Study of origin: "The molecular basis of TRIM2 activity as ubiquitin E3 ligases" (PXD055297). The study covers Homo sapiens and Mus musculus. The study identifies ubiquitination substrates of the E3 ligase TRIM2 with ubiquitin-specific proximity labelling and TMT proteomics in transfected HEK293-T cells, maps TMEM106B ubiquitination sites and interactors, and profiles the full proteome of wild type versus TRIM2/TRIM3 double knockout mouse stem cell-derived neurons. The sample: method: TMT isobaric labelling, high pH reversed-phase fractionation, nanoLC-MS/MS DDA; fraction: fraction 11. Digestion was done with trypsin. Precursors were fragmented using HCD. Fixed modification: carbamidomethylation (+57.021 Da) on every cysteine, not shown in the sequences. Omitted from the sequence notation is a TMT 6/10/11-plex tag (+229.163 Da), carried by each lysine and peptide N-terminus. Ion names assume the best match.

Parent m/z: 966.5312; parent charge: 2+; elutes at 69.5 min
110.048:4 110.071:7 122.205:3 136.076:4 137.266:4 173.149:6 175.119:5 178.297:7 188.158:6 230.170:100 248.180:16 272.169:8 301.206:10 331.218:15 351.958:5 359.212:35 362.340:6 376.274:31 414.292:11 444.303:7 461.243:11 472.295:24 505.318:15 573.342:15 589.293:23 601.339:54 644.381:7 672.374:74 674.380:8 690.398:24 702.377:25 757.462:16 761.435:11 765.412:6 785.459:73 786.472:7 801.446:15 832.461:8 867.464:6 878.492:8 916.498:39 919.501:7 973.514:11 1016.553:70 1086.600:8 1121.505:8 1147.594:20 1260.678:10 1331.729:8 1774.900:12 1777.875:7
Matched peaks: y1 (376.274), y2 (505.318), y4 (690.398), y5 (761.435), y7 (919.501), y8 (1016.553), y9 (1147.594), y10 (1260.678), b1 (359.212), b2 (472.295), b3 (601.339), b4 (672.374), b5 (785.459), b6 (916.498), a1 (331.218), a2 (444.303), a3 (573.342), a4 (644.381), a5 (757.462), cleaved tag (230.170)
Suggested sequence: ELEALMPSAAGQEK
Conf.: very strong, 99%
Alternative assignments: nothing close
Modified residues: only the fixed ones | Mass error: +2.0 ppm | Matched intensity: 70% | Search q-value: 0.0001 | Neutral mass: 1931.048 Da | Residues whose order the peaks leave open: S8-A9, G11-Q12